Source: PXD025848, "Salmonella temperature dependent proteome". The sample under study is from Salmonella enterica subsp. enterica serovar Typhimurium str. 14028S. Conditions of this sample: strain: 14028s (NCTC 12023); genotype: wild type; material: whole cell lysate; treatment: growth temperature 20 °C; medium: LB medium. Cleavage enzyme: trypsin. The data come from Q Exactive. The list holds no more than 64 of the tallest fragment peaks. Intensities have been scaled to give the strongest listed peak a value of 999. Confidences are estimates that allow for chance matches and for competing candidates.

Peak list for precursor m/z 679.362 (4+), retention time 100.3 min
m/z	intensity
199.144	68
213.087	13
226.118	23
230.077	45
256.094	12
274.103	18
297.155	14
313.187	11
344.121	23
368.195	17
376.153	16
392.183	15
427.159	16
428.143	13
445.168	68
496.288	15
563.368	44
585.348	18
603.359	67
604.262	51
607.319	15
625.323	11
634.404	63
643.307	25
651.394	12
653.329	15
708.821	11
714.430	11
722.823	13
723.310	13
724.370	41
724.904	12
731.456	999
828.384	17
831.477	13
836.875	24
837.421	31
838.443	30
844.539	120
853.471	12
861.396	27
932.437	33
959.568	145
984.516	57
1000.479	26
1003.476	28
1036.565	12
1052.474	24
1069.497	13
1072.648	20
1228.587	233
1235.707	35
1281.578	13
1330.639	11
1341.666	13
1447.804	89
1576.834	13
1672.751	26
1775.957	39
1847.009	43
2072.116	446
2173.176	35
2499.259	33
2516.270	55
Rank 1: VVNDNTPQAAKEPDYLDIPAFLRK, confident, 99%
Formula: C122H192N32O38
Intensity explained: 75%
Cleavages seen: 15 of 23
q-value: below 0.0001
Neutral mass: 2713.419 Da
Residues whose order the peaks leave open: D4-N5, P7-Q8, A10-K11, P13-D14, F21-K24
Fragment assignments: 731.456 -> y6 | 2072.116 -> y18 | 959.568 -> y8 | 844.539 -> y7 | 1447.804 -> y12 | 199.144 -> b2 | 445.168 -> internal NDNT | 634.404 -> y5 | 2516.270 -> y22 | 604.262 -> internal PDYLD | 230.077 -> internal ND | 563.368 -> y4 | 1847.009 -> y16 | 1775.957 -> y15 | 2173.176 -> y19 | 1235.707 -> y10 | 2499.259 -> y22-NH3 | 643.307 -> b6 | 344.121 -> internal NDN | 226.118 -> internal PQ | 1072.648 -> y9 | 585.348 -> internal PAFLR | 368.195 -> internal PQAA | 376.153 -> internal PDY | 392.183 -> internal DYL | 496.288 -> internal PQAAK | 297.155 -> internal PQA | 1576.834 -> y13 | 213.087 -> internal PD | 1036.565 -> y18²⁺ | 714.430 -> y6-NH3 | 313.187 -> b3